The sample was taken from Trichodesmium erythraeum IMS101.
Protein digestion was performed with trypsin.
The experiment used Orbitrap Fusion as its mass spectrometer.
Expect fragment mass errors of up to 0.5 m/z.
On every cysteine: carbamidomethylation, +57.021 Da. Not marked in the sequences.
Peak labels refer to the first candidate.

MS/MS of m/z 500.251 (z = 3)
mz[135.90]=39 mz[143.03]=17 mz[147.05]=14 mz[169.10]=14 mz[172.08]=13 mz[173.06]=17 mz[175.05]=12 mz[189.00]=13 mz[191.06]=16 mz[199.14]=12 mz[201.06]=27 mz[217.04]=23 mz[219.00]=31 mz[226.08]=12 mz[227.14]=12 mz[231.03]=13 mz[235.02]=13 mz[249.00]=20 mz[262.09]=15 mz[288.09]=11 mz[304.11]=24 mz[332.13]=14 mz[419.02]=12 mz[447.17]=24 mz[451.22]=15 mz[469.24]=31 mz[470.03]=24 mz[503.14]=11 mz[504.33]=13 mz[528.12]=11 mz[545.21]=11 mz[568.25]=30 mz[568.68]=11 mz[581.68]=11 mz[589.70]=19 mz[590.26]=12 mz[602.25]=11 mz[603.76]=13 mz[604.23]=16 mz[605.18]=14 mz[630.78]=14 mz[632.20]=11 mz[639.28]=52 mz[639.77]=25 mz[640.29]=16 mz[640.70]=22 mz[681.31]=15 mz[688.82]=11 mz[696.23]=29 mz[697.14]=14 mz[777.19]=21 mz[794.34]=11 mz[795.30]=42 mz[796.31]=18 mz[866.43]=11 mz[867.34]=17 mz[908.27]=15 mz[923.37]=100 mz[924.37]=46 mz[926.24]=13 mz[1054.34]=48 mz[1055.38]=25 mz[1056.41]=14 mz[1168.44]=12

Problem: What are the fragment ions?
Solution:
y1 +K	147.05
y2 +D	262.09
y3^2+ +D	189.00
y5 +YR	696.23
y6 +V	795.30
y7 +A	866.43
y8 +G	923.37
y9 +M	1054.34
b2 +IS	201.06
b3 +M	332.13
a2	173.06
a3	304.11
Y immonium	135.90
y5 13C	697.14
y6 13C	796.31
y8 13C	924.37
y9 13C	1055.38

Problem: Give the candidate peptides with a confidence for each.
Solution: ISMLMGAVYRDDK (0.99)

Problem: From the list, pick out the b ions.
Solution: b2 and b3.

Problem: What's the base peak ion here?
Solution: The peak at m/z 923.37 is y8: the last 8 residues (GAVYRDDK), charge 1+.

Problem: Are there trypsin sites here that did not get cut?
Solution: After R10; 1 in total.